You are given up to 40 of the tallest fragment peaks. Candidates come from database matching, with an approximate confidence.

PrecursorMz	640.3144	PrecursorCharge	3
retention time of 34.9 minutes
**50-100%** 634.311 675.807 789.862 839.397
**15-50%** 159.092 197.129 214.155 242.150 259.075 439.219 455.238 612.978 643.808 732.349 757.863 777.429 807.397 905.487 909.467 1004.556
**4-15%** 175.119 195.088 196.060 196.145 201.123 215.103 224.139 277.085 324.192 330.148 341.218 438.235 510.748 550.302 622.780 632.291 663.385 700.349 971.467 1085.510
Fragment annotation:
- y1 +R, 175.12
- y8^2, 510.75
- y10^2 +QD, 632.29
- y11^2 +S, 675.81
- y12^2 +I, 732.35
- y13^2 +D, 789.86
- y14^2 +V, 839.40
- b2 +QL, 242.15
- b3 +V, 341.22
- y11-CH4SO^2, 643.81
- y12-CH4SO^2, 700.35
- y13-CH4SO^2, 757.86
- y14-CH4SO^2, 807.40
- b2-H2O, 224.14
- b3-NH3, 324.19
- b4-H2O, 438.24
- b4-NH3, 439.22
- a2, 214.16
- p-H2O^3, 634.31
- int(IS), 201.12
- int(VD), 215.10
- int(EM[Oxidation]-H2O), 259.08
- int(EM[Oxidation]), 277.09
Candidates, best first:
* QLVDISQDNALRDEM[Oxidation]R, 90%
Mods: oxidation on M15
Elemental formula: C77H131N25O30S
Theoretical neutral mass: 1917.9214 Da
Intensity explained: 70%
Bonds covered: 7 of 15
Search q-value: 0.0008
Species: Homo sapiens

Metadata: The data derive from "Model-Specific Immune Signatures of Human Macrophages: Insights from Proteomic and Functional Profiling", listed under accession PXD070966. Species sampled: Homo sapiens. Protease: trypsin. MS/MS on Orbitrap Exploris 480, fragmentation by HCD.